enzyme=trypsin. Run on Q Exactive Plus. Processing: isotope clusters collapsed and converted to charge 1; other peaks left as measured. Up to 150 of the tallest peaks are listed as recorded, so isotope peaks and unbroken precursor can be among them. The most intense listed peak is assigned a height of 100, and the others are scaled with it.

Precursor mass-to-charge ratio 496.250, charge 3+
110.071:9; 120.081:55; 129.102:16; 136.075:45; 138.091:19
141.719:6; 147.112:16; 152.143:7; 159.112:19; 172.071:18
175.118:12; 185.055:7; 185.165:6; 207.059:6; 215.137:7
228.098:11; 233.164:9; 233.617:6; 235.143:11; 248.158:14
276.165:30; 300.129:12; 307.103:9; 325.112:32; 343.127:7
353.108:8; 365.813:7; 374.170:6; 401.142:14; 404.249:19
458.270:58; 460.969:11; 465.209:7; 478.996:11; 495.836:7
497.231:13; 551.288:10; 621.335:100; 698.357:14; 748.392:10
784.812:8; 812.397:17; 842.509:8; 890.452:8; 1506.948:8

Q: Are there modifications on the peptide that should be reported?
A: The answer is yes: oxidation on M9.

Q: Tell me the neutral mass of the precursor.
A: It is 1485.728 Da, since (m/z − 1.00728) × 3 gives that value.

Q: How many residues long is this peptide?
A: 13 residues.

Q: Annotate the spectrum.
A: [(147.112, "y1"), (248.158, "y2"), (404.249, "y4"), (551.288, "y5"), (698.357, "y6"), (812.397, "y7"), (172.071, "b2"), (300.129, "b3"), (129.102, "y1-18"), (748.392, "y7-64"), (120.081, "imm F"), (136.075, "imm Y")]

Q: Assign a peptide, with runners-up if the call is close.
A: GNQYVLNFM[+15.9949]GVTK, high, 99%

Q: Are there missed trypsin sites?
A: No missed sites.

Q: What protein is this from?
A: Outer membrane lipoprotein-sorting protein (SAMN05444388_106153, A0A1M5Q2X5), residues 85 to 97 (other genes whose proteins hold it: 1).

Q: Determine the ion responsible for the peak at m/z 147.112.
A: The ion at m/z 147.112 is y1, corresponding to the last residue (K), charge 1+.